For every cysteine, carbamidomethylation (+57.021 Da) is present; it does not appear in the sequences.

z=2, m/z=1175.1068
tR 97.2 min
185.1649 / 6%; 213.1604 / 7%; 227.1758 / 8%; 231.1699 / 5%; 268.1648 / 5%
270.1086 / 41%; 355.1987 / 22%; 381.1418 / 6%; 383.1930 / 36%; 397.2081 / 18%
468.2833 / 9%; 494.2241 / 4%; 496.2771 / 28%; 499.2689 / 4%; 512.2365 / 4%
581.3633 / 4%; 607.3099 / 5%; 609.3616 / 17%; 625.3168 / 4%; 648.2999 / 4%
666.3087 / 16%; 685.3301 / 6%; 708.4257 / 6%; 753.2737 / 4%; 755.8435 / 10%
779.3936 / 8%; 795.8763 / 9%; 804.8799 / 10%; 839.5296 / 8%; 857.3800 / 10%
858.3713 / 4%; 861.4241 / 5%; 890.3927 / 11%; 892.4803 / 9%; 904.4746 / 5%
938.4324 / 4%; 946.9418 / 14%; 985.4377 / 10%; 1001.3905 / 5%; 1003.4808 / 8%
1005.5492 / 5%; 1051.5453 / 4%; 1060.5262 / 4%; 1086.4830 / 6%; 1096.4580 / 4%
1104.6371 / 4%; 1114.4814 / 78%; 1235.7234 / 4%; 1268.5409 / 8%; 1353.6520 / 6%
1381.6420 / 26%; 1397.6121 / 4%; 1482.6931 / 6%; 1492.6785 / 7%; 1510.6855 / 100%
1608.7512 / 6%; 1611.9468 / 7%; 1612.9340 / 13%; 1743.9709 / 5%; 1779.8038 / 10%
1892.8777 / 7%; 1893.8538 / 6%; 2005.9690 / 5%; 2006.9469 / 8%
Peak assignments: 231.1699 (y2 +VL), 839.5296 (y8), 1235.7234 (y12), 499.2689 (b4), 685.3301 (b6 +GE), 857.3800 (b8 +GD), 985.4377 (b9 +Q), 1114.4814 (b10 +E), 1268.5409 (b12 +PG), 1381.6420 (b13 +L), 1510.6855 (b14 +E), 755.8435 (b14++), 1779.8038 (b17 +PGD), 890.3927 (b17++), 1892.8777 (b18 +I), 946.9418 (b18++), 2005.9690 (b19 +I), 1003.4808 (b19++), 213.1604 (y2-H2O), 1096.4580 (b10-H2O), 1492.6785 (b14-H2O), 938.4324 (b18-NH3++), 1086.4830 (a10), 1353.6520 (a13), 1482.6931 (a14), 227.1758 (internal II), 268.1648 (internal PGL), 270.1086 (internal PGD), 383.1930 (internal PGDI), 397.2081 (internal EPGL), 496.2771 (internal PGDII), 609.3616 (internal PGDIII)
Candidates: {"ITFHGEGDQEPGLEPGDIIIVL": "high"}
Calculated mass: 2348.1900 Da | Error: +3.9 ppm | Share of listed intensity explained: 71% | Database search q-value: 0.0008 | Species: Homo sapiens | Measured neutral mass: 2348.199 Da | Cleavage: one end was not made by the enzyme | Order not shown by the fragments: I1-H4, G5-E6, G7-D8, P11-G12, P15-D17, V21-L22

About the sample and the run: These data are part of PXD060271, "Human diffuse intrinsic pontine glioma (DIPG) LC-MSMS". Origin (species): Homo sapiens. Sample conditions: material: cells; extract: anti-Flag immunoprecipitation. The digesting enzyme was trypsin. Mass spectrometer Q Exactive HF, fragmentation HCD.